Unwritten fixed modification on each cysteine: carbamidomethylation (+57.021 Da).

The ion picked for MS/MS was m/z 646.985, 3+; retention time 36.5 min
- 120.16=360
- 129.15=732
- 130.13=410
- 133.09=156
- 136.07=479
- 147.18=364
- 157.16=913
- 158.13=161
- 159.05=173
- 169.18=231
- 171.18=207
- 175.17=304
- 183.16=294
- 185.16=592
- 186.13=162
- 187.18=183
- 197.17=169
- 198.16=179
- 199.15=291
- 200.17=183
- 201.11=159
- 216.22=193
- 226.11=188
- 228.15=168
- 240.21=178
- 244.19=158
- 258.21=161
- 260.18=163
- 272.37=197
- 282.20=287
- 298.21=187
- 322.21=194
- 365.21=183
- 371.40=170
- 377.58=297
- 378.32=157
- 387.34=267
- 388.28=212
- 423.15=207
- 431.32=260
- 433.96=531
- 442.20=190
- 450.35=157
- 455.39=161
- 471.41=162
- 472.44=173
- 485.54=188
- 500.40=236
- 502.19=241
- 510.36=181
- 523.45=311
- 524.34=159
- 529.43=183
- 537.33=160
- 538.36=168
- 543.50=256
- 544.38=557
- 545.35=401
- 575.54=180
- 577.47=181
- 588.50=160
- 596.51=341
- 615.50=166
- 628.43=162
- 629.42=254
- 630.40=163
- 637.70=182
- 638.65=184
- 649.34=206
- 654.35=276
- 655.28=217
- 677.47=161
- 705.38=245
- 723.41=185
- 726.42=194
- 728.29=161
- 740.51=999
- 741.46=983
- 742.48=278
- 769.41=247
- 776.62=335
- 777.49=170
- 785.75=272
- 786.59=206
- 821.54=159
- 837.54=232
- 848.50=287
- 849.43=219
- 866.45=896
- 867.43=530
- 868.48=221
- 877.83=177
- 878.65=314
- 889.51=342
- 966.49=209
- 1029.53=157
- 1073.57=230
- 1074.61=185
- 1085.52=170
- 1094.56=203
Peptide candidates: {"AILAHKEFYPDCEFAK": "almost certain"}
Formula: C90H131N21O25S
Calculated mass: 1937.9346 Da
Explained intensity: 28%
Bonds covered: 9 of 15
Neutral mass: 1937.933 Da
Order not fixed by the main ion series: A1-I2, A4-F8, F14-A15
Labelled peaks: 120.16 = immonium F, 129.15 = y1-H2O, 136.07 = immonium Y, 147.18 = y1, 157.16 = a2, 185.16 = b2, 298.21 = b3, 365.21 = y3, 433.96 = y7 2+, 537.33 = b9 2+, 654.35 = y5, 723.41 = b12 2+, 769.41 = y6, 821.54 = y13 2+, 866.45 = y7, 867.43 = y7 isotope, 1029.53 = y8, 1073.57 = b9, 1074.61 = b9 isotope

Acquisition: This sample is of Exaiptasia diaphana origin. Sample conditions: material: host tissue fraction (symbionts removed). Cleaved with trypsin. The instrument was Orbitrap Fusion Lumos, and the fragmentation method was HCD. Fragment masses are of low resolution, good to about 0.5 m/z.